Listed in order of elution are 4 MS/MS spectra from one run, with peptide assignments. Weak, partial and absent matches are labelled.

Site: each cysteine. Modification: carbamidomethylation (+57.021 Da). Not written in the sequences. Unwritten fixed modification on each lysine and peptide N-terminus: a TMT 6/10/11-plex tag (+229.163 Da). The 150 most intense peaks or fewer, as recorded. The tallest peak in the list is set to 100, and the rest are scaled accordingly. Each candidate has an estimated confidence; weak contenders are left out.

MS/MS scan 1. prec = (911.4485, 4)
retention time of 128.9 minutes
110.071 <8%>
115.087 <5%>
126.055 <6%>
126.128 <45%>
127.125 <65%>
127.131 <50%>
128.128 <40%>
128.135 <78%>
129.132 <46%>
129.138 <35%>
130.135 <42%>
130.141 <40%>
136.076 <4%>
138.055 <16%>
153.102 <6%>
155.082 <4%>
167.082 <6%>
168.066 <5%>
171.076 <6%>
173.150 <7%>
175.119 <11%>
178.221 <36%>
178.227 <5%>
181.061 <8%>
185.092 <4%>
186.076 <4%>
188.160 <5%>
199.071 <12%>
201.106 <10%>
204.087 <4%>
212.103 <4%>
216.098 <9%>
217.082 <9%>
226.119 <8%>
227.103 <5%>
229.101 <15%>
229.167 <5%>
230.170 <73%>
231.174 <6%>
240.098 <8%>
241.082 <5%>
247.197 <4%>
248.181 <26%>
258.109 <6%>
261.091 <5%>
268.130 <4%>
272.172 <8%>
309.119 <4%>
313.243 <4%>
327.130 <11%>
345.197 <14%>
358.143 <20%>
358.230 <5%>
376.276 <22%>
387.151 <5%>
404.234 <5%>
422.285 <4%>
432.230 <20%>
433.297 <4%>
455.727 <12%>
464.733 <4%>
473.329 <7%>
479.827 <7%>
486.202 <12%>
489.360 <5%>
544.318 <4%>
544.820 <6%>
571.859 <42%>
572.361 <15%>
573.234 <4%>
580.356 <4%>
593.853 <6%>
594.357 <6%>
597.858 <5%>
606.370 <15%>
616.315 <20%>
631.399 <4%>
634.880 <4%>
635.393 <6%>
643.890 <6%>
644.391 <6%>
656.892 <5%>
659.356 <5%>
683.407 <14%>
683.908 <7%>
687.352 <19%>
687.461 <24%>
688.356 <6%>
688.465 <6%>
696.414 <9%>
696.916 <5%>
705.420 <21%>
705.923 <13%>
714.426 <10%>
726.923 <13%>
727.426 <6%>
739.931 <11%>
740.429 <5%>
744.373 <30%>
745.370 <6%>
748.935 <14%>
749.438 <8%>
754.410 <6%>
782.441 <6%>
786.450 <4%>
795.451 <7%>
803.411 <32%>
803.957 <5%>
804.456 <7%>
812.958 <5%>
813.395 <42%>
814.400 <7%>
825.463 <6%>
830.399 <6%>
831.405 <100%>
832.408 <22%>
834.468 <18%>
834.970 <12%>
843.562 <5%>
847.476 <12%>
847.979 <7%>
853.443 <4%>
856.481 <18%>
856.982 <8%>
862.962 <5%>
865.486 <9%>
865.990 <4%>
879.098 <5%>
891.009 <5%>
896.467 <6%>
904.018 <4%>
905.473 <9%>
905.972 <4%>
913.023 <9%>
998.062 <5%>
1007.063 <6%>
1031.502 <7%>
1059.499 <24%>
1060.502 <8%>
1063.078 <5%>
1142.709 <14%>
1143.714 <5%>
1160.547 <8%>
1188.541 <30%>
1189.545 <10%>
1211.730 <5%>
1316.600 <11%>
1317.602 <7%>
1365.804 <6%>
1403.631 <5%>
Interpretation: DSPSAGSPMEQSESTLSQSPTS(ph)PTTRPTLK - near certain
Interpreted peaks: 126.128 = reporter, 127.125 = reporter, 127.131 = reporter, 128.128 = reporter, 128.135 = reporter, 129.132 = reporter, 129.138 = reporter, 130.135 = reporter, 130.141 = reporter, 167.082 = internal SP-H2O, 185.092 = internal SP, 199.071 = internal SE-H2O, 201.106 = internal PM-CO, 216.098 = internal QS, 217.082 = internal SE, 229.101 = internal PM, 230.170 = tag ion, 231.174 = tag ion iso1, 240.098 = internal EQ-H2O, 258.109 = internal EQ, 261.091 = internal ME, 345.197 = b1, 358.143 = internal PME, 376.276 = y1, 404.234 = a2, 422.285 = y5^2, 432.230 = b2, 486.202 = internal PMEQ, 489.360 = y2, 571.859 = y8^2, 572.361 = y8^2 iso1, 573.234 = internal PMEQS, 606.370 = y9-H3PO4^2, 616.315 = b4, 656.892 = y10-H3PO4^2, 659.356 = a5, 687.352 = b5, 687.461 = y4, 688.356 = b5 iso1, 688.465 = y4 iso1, 705.420 = y11-H3PO4^2, 705.923 = y11-H3PO4^2 iso1, 744.373 = b6, 745.370 = b6 iso1, 748.935 = y12-H3PO4^2, 749.438 = y12-H3PO4^2 iso1, 754.410 = y11^2, 803.411 = a7, 812.958 = y13-H3PO4^2, 813.395 = b7-H2O, 814.400 = b7-H2O iso1, 831.405 = b7, 832.408 = b7 iso1, 843.562 = y5, 853.443 = y13-NH3^2, 856.481 = y14-H3PO4^2, 856.982 = y14-H3PO4^2 iso1, 896.467 = y14-H2O^2, 905.473 = y14^2, 905.972 = y14^2 iso1, 1007.063 = y17-H3PO4^2, 1031.502 = a9, 1059.499 = b9, 1060.502 = b9 iso1, 1142.709 = y8, 1143.714 = y8 iso1, 1160.547 = a10, 1188.541 = b10, 1189.545 = b10 iso1, 1211.730 = y9-H3PO4, 1316.600 = b11, 1317.602 = b11 iso1, 1403.631 = b12

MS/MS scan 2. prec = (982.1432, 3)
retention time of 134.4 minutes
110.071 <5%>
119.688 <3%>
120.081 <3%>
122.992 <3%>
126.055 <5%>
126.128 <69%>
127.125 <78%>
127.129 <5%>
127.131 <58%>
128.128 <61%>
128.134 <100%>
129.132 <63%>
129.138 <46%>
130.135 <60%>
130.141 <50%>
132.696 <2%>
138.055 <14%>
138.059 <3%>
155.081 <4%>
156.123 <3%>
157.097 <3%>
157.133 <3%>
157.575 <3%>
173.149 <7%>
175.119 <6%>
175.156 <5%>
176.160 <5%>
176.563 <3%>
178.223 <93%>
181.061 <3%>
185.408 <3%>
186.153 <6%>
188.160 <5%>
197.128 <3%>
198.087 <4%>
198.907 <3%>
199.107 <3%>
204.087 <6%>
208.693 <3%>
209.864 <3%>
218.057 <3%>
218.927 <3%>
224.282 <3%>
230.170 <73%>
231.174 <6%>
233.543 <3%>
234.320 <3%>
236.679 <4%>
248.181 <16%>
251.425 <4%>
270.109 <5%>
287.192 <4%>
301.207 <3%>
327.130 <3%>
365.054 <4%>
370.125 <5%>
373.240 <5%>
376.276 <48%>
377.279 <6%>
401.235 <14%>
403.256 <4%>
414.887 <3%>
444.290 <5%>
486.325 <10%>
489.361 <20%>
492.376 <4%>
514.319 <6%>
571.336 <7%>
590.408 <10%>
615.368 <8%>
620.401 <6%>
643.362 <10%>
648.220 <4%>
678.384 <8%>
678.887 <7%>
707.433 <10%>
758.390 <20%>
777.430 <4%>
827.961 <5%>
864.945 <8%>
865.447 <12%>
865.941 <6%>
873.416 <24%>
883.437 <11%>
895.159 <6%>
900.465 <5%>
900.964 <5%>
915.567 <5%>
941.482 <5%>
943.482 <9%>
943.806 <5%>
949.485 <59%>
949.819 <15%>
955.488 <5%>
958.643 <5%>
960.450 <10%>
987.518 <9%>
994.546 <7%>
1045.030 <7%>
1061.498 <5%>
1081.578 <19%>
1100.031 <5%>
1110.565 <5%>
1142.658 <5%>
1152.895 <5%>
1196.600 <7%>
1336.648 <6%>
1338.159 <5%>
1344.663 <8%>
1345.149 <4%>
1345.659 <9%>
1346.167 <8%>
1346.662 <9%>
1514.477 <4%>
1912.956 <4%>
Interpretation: GNLEDDSYS(ph)TKDSGETSMLK - very likely; GNLEDDSYST(ph)KDSGETSMLK - long shot; GNLEDDS(ph)YSTKDSGETSMLK - long shot
Interpreted peaks (first sequence): 126.128 = reporter, 127.125 = reporter, 127.129 = reporter, 127.131 = reporter, 128.128 = reporter, 128.134 = reporter, 129.132 = reporter, 129.138 = reporter, 130.135 = reporter, 130.141 = reporter, 230.170 = tag ion, 231.174 = tag ion iso1, 287.192 = b1, 373.240 = a2, 376.276 = y1, 377.279 = y1 iso1, 401.235 = b2, 486.325 = a3, 489.361 = y2, 514.319 = b3, 615.368 = a4, 620.401 = y3, 643.362 = b4, 707.433 = y4, 758.390 = b5, 777.430 = y10^2, 827.961 = y11^2, 873.416 = b6, 883.437 = b12-H3PO4^2, 949.485 = precursor-H3PO4^3, 949.819 = precursor-H3PO4^3 iso1, 960.450 = b7, 987.518 = y14-H3PO4^2, 994.546 = y7, 1045.030 = y15-H3PO4^2, 1081.578 = y8, 1196.600 = y9

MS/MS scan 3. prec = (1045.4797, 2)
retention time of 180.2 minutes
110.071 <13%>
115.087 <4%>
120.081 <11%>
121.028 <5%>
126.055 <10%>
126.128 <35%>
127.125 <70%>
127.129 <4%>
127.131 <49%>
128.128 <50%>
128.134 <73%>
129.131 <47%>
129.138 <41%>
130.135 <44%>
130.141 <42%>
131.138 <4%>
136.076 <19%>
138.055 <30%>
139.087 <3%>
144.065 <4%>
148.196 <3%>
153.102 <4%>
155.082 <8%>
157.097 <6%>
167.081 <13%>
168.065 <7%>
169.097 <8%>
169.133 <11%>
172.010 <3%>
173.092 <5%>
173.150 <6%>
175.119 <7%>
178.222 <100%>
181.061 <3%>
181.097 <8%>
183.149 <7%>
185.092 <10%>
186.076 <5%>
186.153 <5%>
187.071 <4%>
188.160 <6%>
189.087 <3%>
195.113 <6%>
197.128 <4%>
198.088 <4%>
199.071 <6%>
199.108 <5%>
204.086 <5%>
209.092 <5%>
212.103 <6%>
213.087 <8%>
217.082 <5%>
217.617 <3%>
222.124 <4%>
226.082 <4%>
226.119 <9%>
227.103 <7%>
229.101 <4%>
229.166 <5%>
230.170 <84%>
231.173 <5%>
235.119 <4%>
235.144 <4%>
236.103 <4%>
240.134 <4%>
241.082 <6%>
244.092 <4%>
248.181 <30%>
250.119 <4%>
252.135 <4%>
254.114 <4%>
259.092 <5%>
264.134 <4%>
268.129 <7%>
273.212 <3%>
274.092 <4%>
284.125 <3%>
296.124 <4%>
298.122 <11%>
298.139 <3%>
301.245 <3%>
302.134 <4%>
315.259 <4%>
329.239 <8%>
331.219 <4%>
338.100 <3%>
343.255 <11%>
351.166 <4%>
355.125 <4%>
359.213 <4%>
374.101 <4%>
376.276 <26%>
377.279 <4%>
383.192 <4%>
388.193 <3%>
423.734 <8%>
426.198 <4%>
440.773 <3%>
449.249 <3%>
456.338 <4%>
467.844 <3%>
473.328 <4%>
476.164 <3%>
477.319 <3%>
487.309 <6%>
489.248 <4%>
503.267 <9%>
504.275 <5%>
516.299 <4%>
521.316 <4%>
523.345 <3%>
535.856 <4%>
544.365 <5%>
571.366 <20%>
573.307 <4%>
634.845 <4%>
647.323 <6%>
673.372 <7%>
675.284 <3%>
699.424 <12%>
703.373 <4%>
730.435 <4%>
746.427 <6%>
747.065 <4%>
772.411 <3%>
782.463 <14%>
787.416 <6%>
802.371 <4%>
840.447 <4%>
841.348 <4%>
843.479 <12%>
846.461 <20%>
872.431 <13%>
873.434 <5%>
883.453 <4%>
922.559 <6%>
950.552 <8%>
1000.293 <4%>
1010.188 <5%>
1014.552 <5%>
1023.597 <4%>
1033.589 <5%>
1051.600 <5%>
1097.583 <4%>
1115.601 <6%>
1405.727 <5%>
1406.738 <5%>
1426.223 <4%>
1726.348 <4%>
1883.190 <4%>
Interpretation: ILDQM(ox)PATPSS(ph)PMYVD - likely; ILDQM(ox)PATPS(ph)SPMYVD - long shot
Interpreted peaks (first sequence): 126.128 = reporter, 127.125 = reporter, 127.129 = reporter, 127.131 = reporter, 128.128 = reporter, 128.134 = reporter, 129.131 = reporter, 129.138 = reporter, 130.135 = reporter, 130.141 = reporter, 131.138 = reporter, 136.076 = Y immonium, 230.170 = tag ion, 231.173 = tag ion iso1, 315.259 = a1, 343.255 = b1, 456.338 = b2, 571.366 = b3, 699.424 = b4, 782.463 = b5-CH4SO, 846.461 = b5, 950.552 = b7-CH4SO, 1014.552 = b7, 1051.600 = b8-CH4SO, 1097.583 = b8-H2O, 1115.601 = b8

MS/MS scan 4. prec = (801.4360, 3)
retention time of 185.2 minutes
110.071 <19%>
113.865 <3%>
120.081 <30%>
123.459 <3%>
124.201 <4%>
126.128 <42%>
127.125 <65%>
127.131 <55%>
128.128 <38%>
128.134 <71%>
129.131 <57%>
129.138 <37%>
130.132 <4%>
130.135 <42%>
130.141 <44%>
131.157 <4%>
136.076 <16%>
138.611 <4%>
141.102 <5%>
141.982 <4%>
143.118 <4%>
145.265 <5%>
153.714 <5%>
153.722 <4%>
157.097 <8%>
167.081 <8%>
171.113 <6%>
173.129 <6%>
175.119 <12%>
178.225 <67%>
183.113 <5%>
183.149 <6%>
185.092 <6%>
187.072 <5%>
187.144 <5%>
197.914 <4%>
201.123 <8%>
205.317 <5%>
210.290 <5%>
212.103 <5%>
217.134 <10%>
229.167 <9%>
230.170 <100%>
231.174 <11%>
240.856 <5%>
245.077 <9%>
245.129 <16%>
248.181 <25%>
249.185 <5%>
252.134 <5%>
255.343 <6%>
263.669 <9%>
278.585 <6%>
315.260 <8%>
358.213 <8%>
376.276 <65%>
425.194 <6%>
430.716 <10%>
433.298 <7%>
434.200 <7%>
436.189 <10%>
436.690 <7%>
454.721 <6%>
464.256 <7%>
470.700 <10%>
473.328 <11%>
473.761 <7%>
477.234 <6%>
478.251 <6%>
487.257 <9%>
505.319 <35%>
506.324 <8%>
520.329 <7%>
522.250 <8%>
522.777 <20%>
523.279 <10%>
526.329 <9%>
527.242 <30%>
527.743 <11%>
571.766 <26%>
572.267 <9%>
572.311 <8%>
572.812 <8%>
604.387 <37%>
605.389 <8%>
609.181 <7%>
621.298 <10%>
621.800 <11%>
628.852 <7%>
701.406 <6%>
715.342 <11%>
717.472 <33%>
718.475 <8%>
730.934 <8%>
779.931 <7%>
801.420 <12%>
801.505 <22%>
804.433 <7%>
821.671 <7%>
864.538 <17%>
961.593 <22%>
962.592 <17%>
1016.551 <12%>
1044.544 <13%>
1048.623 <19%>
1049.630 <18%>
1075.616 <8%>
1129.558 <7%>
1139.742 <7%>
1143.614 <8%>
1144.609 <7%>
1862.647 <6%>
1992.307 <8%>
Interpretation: RAS(ph)SCSLAVISPFLVEK - very likely
Interpreted peaks: 120.081 = F immonium, 126.128 = reporter, 127.125 = reporter, 127.131 = reporter, 128.128 = reporter, 128.134 = reporter, 129.131 = reporter, 129.138 = reporter, 130.132 = reporter, 130.135 = reporter, 130.141 = reporter, 143.118 = internal AV-CO, 157.097 = internal SP-CO, 167.081 = internal SP-H2O, 171.113 = internal AV, 173.129 = internal SL-CO, 183.113 = internal SL-H2O, 185.092 = internal SP, 201.123 = internal SL, 217.134 = internal PF-CO, 230.170 = tag ion, 231.174 = tag ion iso1, 245.129 = internal PF, 263.669 = b3-H3PO4^2, 358.213 = internal PFL, 376.276 = y1, 430.716 = b6-H3PO4^2, 436.189 = b5^2, 436.690 = b5^2 iso1, 470.700 = b6-H2O^2, 487.257 = b7-H3PO4^2, 505.319 = y2, 506.324 = y2 iso1, 522.777 = b8-H3PO4^2, 523.279 = b8-H3PO4^2 iso1, 526.329 = b3-H3PO4, 527.242 = b7-H2O^2, 527.743 = b7-H2O^2 iso1, 571.766 = b8^2, 572.267 = b8^2 iso1, 572.311 = b9-H3PO4^2, 572.812 = b9-H3PO4^2 iso1, 604.387 = y3, 605.389 = y3 iso1, 621.298 = b9^2, 621.800 = b9^2 iso1, 628.852 = b10-H3PO4^2, 717.472 = y4, 718.475 = y4 iso1, 864.538 = y5, 961.593 = y6, 962.592 = y6 iso1, 1044.544 = b8-H3PO4, 1048.623 = y7, 1049.630 = y7 iso1, 1143.614 = b9-H3PO4, 1144.609 = b9-H3PO4 iso1

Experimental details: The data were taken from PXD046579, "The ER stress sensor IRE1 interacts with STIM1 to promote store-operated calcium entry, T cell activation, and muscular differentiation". The sample analysed here came from Mus musculus. Conditions of this sample: strain: mouse embryonic fibroblasts; material: cells; medium: 25 mM glucose medium; extract: Fe-NTA phosphopeptide enrichment; mixed genotypes: IRE1 knockout and IRE1 knockout with IRE1-HA re-expression. The proteins were cleaved with trypsin. Instrument: Orbitrap Fusion Lumos; fragmentation: HCD.